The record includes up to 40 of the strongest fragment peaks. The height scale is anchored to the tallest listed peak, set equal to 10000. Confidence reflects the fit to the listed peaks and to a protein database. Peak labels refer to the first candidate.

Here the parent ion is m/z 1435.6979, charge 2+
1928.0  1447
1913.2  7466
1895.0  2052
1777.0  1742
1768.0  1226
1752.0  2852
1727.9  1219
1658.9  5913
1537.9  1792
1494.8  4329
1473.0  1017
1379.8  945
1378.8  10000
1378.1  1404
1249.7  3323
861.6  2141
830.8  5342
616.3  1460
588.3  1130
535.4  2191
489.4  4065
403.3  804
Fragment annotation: 861.6 y7; 1249.7 y11; 1378.8 y12; 1768.0 y15; 1928.0 y16; 489.4 b2; 588.3 b3; 830.8 b5; 1378.1 b9; 1895.0 b14; 616.3 y5-NH3 or y11-H2O^2; 1379.8 y12 M+1
Plausible peptides:
- [+304.2054]-ALVLELC[+57.0215]C[+57.0215]NDESGEDVEVPYVR - probable, 90%
Matched intensity: 54%
Backbone bonds with an ion: 10 of 21
Measured neutral mass: 2869.381 Da

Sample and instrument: Organism of origin: Rattus rattus. Sample conditions: material: INS-1E insulinoma cells; strain: INS-1E. The enzyme used for digestion was trypsin. These are CID spectra acquired on LTQ Orbitrap Velos. The fragment scans are low resolution (about ±0.5 m/z).